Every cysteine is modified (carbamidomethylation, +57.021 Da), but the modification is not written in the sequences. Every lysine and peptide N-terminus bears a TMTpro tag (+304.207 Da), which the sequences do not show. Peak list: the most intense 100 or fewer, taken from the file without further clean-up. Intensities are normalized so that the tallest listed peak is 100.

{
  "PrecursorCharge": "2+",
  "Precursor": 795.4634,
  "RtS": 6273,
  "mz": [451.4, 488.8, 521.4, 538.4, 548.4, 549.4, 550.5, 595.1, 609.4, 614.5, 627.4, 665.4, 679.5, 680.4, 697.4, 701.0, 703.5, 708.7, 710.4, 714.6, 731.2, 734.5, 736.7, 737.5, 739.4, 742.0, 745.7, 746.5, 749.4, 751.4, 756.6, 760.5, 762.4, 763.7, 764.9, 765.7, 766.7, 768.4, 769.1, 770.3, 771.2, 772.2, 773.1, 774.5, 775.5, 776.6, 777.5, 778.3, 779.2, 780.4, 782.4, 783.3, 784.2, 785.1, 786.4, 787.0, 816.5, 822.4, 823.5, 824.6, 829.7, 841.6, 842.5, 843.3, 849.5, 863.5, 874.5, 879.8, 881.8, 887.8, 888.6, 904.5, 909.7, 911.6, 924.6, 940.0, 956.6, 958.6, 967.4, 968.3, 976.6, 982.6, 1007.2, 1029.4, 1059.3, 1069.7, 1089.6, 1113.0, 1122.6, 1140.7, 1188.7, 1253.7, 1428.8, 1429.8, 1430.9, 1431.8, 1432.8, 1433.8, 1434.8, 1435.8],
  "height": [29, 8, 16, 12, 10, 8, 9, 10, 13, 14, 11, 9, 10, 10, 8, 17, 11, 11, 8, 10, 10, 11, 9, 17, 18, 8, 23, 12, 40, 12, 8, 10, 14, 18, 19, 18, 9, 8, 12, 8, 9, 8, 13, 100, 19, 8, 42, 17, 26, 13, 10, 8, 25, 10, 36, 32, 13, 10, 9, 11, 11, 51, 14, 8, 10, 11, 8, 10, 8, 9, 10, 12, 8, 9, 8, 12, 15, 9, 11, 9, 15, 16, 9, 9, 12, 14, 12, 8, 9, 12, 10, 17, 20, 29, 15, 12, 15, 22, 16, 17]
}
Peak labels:
y5 614.5
y7 +NI 841.6
y8 +D 956.6
y9 +I 1069.7
b2 +SE 521.4
b4 +ID 749.4
b5 +N 863.5
b6 +I 976.6
b7 +L 1089.6
b8 +V 1188.7
b6-H2O 958.6
precursor-H2O++ 786.4
y7 isotope 842.5
Top hit: SEIDNILVNLR, probability 99%
PTMs: only the fixed ones
Chemical formula: C63[13C]7H121N17[15N]2O22
Theoretical neutral mass: 1588.9109 Da
Matched intensity: 17%
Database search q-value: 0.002
Protein match: Trifunctional enzyme subunit alpha, mitochondrial (Hadha, Q64428)
Species: Rattus norvegicus
Precursor neutral mass: 1588.912 Da
Peptide ends: one end was not made by the enzyme

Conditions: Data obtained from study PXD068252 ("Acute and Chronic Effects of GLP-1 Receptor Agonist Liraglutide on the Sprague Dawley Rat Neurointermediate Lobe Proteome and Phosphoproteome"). Sample organism: Rattus norvegicus. Sample details: material: neurointermediate lobe of pituitary; strain: Sprague Dawley; fraction: 10. Protease used: trypsin. Recorded with CID fragmentation (instrument: Orbitrap Fusion Lumos). Fragment tolerance: 0.5 m/z.